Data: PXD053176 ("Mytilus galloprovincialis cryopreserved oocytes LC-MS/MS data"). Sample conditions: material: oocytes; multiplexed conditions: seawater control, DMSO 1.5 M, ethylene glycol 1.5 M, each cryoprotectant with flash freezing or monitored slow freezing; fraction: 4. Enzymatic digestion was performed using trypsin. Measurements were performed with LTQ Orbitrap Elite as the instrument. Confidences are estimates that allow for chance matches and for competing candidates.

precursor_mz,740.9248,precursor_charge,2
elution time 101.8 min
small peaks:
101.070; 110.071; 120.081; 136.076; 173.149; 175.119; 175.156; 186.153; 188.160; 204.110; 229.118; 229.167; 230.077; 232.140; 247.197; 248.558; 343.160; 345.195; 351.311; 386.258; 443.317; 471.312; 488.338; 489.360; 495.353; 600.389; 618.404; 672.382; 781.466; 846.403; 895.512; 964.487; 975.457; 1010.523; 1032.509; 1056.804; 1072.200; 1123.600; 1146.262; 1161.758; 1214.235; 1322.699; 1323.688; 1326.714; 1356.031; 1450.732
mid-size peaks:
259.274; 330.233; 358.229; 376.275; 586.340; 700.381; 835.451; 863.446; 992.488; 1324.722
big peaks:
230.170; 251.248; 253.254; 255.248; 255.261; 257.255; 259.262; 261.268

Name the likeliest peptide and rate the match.
[+229.1629]-QLDNYEIK[+229.1629] [99%]

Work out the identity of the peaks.
- y1 +K[+229.1629], 376.275
- y2 +I, 489.360
- y3 +E, 618.404
- y4 +Y, 781.466
- y5 +N, 895.512
- b1 +[+229.1629]-Q, 358.229
- b2 +L, 471.312
- b3 +D, 586.340
- b4 +N, 700.381
- b5 +Y, 863.446
- b6 +E, 992.488
- y3-18, 600.389
- b6-17, 975.457
- a1, 330.233
- a2, 443.317
- a5, 835.451
- a6, 964.487
- Q immonium, 101.070
- Y immonium, 136.076
- tag ion, 230.170

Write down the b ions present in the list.
b1, b2, b3, b4, b5 and b6.

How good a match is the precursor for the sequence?
Theoretical m/z 740.9242; mass error +0.8 ppm.